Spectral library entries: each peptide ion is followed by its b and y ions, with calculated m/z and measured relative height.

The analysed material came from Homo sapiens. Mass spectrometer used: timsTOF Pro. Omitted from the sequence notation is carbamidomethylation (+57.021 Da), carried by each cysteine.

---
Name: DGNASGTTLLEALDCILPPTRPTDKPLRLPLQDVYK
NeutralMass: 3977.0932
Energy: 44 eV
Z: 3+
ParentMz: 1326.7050
productMz: [735.446, 1059.495, 1310.736, 1319.163, 1358.643, 1469.884]
ab: [36.55, 17.31, 21.15, 100.00, 65.38, 44.24]
annotation: ["y12++", "b11", "y22++", "b25++", "b14", "y12"]

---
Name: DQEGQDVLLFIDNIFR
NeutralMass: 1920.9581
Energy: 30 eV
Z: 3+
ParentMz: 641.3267
productMz: [430.157, 435.271, 549.314, 558.215, 664.341, 673.242, 772.311, 775.422, 777.425, 885.395, 924.494, 998.479, 1037.578, 1150.662, 1364.757]
ab: [79.59, 40.77, 100.00, 40.77, 46.61, 41.75, 9.71, 9.71, 41.75, 42.72, 58.25, 34.96, 43.70, 9.71, 19.42]
annotation: ["b4", "y3", "y4", "b5", "y5", "b6", "b7", "y13++", "y6", "b8", "y7", "b9", "y8", "y9", "y11"]

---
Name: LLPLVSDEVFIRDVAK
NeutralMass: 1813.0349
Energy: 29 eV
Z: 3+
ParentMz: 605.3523
productMz: [317.218, 474.287, 536.381, 538.809, 588.346, 596.322, 639.838, 689.372, 701.430, 745.914, 794.441, 848.499, 850.983, 1076.610, 1191.637, 1278.669, 1377.737]
ab: [39.21, 18.63, 42.16, 29.42, 35.30, 61.77, 79.39, 37.26, 20.59, 63.72, 43.14, 23.54, 100.00, 10.78, 37.26, 44.12, 40.19]
annotation: ["y3", "y8++", "b5", "y9++", "y5", "y10++", "y11++", "y12++", "y6", "y13++", "y14++", "y7", "y15++", "y9", "y10", "y11", "y12"]

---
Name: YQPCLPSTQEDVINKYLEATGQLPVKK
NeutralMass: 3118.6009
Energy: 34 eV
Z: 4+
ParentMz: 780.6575
productMz: [292.129, 471.329, 712.472, 851.499, 901.033, 941.578, 958.546, 1229.663, 1286.205]
ab: [86.13, 40.28, 15.28, 90.28, 100.00, 25.00, 44.43, 52.78, 58.35]
annotation: ["b2", "y4", "y6", "y15++", "y16++", "y9", "y17++", "y22++", "y23++"]

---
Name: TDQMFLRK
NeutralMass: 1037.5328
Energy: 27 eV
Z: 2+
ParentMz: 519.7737
productMz: [345.140, 416.298, 476.181, 563.366, 694.407, 822.465, 892.435]
ab: [45.97, 55.18, 100.00, 82.76, 82.76, 73.58, 44.82]
annotation: ["b3", "y3", "b4", "y4", "y5", "y6", "b7"]

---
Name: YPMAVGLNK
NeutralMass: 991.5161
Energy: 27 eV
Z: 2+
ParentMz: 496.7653
productMz: [261.156, 374.240, 392.164, 431.261, 463.201, 530.330, 562.269, 601.367, 619.291, 732.375, 732.407, 829.460]
ab: [40.11, 24.17, 13.18, 50.00, 33.52, 31.32, 19.23, 61.52, 17.58, 26.93, 100.00, 20.32]
annotation: ["y2", "y3", "b3", "y4", "b4", "y5", "b5", "y6", "b6", "b7", "y7", "y8"]

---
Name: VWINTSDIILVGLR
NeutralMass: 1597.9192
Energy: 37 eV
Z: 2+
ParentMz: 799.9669
productMz: [286.155, 345.224, 399.239, 444.293, 513.282, 557.377, 614.330, 670.461, 701.362, 783.545, 816.389, 898.572, 929.473, 985.604, 1042.557, 1086.652, 1155.641, 1200.695, 1313.779]
ab: [100.00, 43.46, 38.09, 33.94, 51.81, 17.86, 19.64, 76.81, 13.10, 33.94, 15.48, 27.98, 27.39, 34.52, 11.31, 44.04, 20.84, 67.29, 41.06]
annotation: ["b2", "y3", "b3", "y4", "b4", "y5", "b5", "y6", "b6", "y7", "b7", "y8", "b8", "y9", "b9", "y10", "b10", "y11", "y12"]

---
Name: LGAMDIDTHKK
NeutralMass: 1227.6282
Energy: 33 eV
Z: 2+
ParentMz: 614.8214
productMz: [242.150, 488.217, 628.341, 741.425, 856.452, 954.435, 987.493, 1058.530, 1115.551]
ab: [73.54, 69.14, 92.63, 100.00, 73.54, 92.63, 20.59, 35.30, 13.23]
annotation: ["b3", "b5", "y5", "y6", "y7", "b9", "y8", "y9", "y10"]

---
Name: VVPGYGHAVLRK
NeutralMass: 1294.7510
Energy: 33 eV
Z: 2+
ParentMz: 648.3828
productMz: [515.366, 586.404, 710.362, 723.462, 780.484, 943.547, 1000.569, 1097.621]
ab: [100.00, 92.72, 34.55, 76.37, 81.84, 81.84, 20.00, 41.82]
annotation: ["y4", "y5", "b7", "y6", "y7", "y8", "y9", "y10"]

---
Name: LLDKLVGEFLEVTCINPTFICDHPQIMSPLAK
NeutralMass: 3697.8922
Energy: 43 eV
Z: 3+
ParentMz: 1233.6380
productMz: [470.297, 515.319, 984.555, 1172.068, 1221.603, 1257.709, 1416.200, 1617.856]
ab: [62.79, 25.59, 86.04, 51.17, 100.00, 46.51, 93.02, 46.51]
annotation: ["b4", "y5", "y9", "y20++", "y21++", "b11", "y24++", "b14"]

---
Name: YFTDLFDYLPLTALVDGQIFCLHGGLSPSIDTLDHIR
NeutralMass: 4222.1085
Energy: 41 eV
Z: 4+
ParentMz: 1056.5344
productMz: [311.139, 412.187, 527.214, 627.328, 640.298, 754.421, 787.366, 865.963, 902.393, 945.978, 1019.512, 1065.456, 1076.054, 1166.616, 1168.594, 1178.540, 1226.108, 1275.593, 1275.642, 1332.184, 1367.703, 1418.227, 1480.775, 1523.295]
ab: [81.10, 54.05, 55.42, 85.16, 12.16, 81.10, 87.84, 45.95, 14.87, 75.68, 44.60, 81.10, 62.16, 29.74, 27.03, 72.95, 98.63, 51.37, 100.00, 67.58, 12.16, 27.03, 74.32, 39.18]
annotation: ["b2", "b3", "b4", "y11++", "b5", "y6", "b6", "y16++", "b7", "y17++", "y18++", "b8", "y19++", "y10", "y21++", "b9", "y22++", "b10", "y23++", "y24++", "y25++", "y26++", "y14", "y28++"]

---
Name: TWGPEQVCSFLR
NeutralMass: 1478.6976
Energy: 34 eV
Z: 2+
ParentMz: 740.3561
productMz: [288.134, 345.156, 435.271, 522.303, 571.251, 682.334, 699.310, 781.403, 909.461, 1038.504, 1135.556, 1192.578]
ab: [57.67, 45.87, 91.75, 49.41, 69.43, 27.05, 36.47, 52.93, 49.41, 49.41, 100.00, 51.76]
annotation: ["b2", "b3", "y3", "y4", "b5", "y5", "b6", "y6", "y7", "y8", "y9", "y10"]

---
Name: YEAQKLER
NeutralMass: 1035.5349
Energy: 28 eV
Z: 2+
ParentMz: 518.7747
productMz: [293.113, 364.150, 417.246, 492.209, 545.341, 673.399, 733.388, 744.436, 873.479]
ab: [54.64, 38.89, 46.29, 22.22, 50.00, 49.07, 42.60, 100.00, 50.00]
annotation: ["b2", "b3", "y3", "b4", "y4", "y5", "b6", "y6", "y7"]